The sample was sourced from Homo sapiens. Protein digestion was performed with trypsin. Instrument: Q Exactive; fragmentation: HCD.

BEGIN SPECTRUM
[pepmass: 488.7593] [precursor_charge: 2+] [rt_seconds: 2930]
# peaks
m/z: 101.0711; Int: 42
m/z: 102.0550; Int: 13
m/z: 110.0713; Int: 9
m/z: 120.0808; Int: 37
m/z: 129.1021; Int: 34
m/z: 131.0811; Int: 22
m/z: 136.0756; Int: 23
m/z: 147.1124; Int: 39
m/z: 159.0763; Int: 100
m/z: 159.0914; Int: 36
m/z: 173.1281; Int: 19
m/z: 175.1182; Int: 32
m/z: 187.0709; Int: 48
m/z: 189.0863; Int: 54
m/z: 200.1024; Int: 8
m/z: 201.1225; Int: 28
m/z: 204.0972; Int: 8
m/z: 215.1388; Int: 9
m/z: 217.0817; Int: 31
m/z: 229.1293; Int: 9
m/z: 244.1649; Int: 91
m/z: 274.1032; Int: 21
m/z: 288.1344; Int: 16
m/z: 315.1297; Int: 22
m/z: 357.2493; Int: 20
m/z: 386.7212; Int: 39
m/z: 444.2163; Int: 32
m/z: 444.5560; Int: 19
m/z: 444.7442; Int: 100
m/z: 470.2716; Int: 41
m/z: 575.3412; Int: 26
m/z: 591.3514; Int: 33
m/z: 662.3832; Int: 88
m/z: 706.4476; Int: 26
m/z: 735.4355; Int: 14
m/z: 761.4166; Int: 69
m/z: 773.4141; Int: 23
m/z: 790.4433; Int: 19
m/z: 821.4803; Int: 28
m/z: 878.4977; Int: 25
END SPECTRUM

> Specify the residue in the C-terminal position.
It is lysine (K).

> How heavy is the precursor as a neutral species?
With 1.00728 as the proton mass, (m/z − 1.00728) × 2 = 975.504 Da.

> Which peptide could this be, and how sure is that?
DAQASFLPK (prob. 99%)

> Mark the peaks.
- imm. Q, 101.0711
- imm. F, 120.0808
- y1-H2O, 129.1021
- y1, 147.1124
- a2, 159.0763
- b2, 187.0709
- internal-AQ, 200.1024
- y2, 244.1649
- b3, 315.1297
- y3, 357.2493
- y7-H2O++, 386.7212
- y5, 591.3514
- y6, 662.3832
- y7-NH3, 773.4141
- y7, 790.4433

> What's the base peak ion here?
Peak m/z 159.0763 -> a2: the first 2 residues (DA), charge 1+, minus CO.

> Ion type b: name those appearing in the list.
b2 and b3.

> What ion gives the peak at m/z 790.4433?
Ion y7 is the peak at m/z 790.4433: the last 7 residues (QASFLPK), charge 1+.

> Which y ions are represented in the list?
y1, y2, y3, y5, y6 and y7.